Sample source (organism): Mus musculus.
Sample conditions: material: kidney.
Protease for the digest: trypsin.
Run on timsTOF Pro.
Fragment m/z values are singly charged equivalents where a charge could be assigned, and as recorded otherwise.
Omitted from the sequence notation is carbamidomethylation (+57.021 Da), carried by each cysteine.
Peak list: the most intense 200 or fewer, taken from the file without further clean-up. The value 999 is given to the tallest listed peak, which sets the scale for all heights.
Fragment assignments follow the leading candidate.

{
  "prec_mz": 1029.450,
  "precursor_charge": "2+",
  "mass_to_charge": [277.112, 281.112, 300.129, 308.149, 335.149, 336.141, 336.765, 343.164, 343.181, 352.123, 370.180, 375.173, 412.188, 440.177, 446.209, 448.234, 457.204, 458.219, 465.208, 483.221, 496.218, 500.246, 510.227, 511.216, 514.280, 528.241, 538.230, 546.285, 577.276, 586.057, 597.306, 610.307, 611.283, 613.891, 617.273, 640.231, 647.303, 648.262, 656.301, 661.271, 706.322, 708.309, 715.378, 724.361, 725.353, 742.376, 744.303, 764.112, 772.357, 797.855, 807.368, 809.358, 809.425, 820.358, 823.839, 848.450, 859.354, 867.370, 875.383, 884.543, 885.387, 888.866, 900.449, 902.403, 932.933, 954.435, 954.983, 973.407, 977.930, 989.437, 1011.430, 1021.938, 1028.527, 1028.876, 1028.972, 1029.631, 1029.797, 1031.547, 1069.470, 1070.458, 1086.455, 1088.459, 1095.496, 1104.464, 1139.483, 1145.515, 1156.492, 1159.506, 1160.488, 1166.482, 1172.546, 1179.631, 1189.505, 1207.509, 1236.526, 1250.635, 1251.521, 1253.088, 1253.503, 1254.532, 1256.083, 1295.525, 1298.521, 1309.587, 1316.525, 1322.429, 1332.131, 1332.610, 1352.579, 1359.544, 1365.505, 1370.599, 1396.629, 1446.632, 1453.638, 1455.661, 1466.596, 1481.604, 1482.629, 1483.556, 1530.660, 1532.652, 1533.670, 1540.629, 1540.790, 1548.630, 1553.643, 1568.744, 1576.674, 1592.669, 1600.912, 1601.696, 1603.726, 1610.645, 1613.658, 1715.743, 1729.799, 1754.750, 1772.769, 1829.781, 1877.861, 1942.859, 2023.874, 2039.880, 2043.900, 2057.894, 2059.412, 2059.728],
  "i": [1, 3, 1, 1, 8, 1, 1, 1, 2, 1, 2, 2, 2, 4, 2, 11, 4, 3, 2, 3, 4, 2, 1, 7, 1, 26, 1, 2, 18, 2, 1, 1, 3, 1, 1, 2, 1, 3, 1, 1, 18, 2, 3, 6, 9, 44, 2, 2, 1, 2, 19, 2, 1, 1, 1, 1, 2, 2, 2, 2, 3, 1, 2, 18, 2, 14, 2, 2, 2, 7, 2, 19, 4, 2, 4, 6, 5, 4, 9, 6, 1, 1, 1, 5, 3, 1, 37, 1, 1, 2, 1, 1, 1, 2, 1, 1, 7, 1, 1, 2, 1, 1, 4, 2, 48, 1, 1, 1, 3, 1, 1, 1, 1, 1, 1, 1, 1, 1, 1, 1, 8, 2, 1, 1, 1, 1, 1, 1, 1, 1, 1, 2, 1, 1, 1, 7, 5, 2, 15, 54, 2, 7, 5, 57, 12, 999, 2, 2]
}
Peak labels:
ion	m/z
precursor	2057.894
y15	1829.781
y10	1316.525
b7	742.376
y9	1156.492
b6	528.241
y6	807.368
b8	902.403
y5	706.322
y4	577.276
y14	1772.769
y7	954.435
y3	448.234
b7-NH3	725.353
y8	1069.470
y2	335.149
y11	1530.660
y16	1942.859
y13	1715.743
b9	989.437
b6-NH3	511.216
b11	1251.521
b7-H2O	724.361
b10	1104.464
b5	457.204
b5-NH3	440.177
y10-H2O	1298.521
b8-NH3	885.387
b12	1352.579
y14-H2O	1754.750
y12	1601.696
a6	500.246
int. AK(+86.04)C	446.209
int. GGNA	300.129
b6-H2O	510.227
b4	343.164
b10-H2O	1086.455
b14-H2O	1592.669
Plausible peptides:
1) DLGGNAK(+86.04)CSDFTEEICR (high)
Modified residues: hydroxyisobutyrylation on K7; Monoisotopic mass: 2056.8830 Da; Intensity explained: 84%; Protein: Isocitrate dehydrogenase [NAD] subunit alpha, mitochondrial (Idh3a, Q9D6R2); Observed mass: 2056.885 Da